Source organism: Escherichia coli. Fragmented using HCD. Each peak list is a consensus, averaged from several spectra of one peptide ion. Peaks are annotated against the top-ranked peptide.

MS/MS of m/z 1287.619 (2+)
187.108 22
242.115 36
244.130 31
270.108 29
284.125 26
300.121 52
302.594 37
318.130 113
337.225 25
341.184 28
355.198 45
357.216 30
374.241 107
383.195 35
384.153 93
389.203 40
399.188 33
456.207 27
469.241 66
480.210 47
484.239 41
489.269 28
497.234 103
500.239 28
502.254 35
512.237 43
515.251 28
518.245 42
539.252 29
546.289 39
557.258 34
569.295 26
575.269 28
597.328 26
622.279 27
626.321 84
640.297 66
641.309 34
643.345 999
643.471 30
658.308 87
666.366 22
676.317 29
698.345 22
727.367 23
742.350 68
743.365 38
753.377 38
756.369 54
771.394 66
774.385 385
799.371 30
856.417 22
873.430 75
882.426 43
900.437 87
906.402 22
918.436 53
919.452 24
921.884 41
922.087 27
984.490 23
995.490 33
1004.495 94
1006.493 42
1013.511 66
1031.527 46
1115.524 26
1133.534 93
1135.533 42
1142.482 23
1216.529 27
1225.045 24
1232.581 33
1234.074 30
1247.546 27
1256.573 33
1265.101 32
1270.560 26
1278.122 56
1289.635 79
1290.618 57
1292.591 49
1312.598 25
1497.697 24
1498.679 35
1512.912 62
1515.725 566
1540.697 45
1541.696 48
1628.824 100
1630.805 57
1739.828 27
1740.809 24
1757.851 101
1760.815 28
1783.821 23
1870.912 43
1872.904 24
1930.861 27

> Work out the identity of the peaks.
y3 +NIK 374.241 | y4 +D 489.269 | y5 +G 546.289 | y6 +P 643.345 | y7 +M 774.385 | y9 +MV 1004.495 | y10 +E 1133.534 | y12 +GV 1289.635 | y14 +PE 1515.725 | y15 +L 1628.824 | y16 +E 1757.851 | y17 +I 1870.912 | b3 +TTD 318.130 | b5 +VT 518.245 | b6 +G 575.269 | y3-NH3 357.216 | y6-NH3 626.321 | y7-H2O 756.369 | y8-NH3 856.417 | y10-H2O 1115.524 | y14-H2O 1497.697 | y14-NH3 1498.679 | y16-H2O 1739.828 | y16-NH3 1740.809 | b3-H2O 300.121 | b4-H2O 399.188 | b5-H2O 500.239 | b6-H2O 557.258 | int. PGD 270.108 | int. PEG 284.125 | int. PEGV 383.195 | int. PGDN 384.153 | int. PGDNI 497.234 | int. PEGVE 512.237 | y12 iso1 1290.618

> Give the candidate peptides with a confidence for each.
- TTDVTGT(fo)IELPEGVEMVMPGDNIK 99%

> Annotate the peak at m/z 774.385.
mz=774.385; ion=y7; description=the last 7 residues (MPGDNIK), charge 1+

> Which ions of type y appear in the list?
y3, y4, y5, y6, y7, y9, y10, y12, y14, y15, y16 and y17.

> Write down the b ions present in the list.
b3, b5 and b6.

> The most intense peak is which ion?
The peak at m/z 643.345 belongs to y6, i.e. the last 6 residues (PGDNIK), charge 1+.